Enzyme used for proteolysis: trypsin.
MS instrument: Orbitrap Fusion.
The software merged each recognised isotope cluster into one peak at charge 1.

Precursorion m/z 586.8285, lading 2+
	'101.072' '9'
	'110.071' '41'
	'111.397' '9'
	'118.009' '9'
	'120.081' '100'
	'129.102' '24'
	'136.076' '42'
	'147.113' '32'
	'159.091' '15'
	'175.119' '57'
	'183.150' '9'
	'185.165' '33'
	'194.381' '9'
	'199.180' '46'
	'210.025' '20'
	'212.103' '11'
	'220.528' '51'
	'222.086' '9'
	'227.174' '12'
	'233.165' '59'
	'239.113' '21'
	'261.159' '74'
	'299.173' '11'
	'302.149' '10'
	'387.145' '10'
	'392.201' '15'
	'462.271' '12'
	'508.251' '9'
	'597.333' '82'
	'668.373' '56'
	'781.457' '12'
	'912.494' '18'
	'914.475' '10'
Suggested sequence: LFMIAPPVER
Estimated confidence: 0.99
Runners-up: -
Calculated monoisotopic mass: 1171.6424 Da | Bond coverage: 5 of 9 | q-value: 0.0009 | Precursor neutral mass: 1171.642 Da
Matched peaks:
ion	m/z
imm. F	120.08
y5	597.33
b2	261.16
a2	233.17
y1	175.12
y6	668.37
y8	912.49
b3	392.20
y7	781.46
y5++	299.17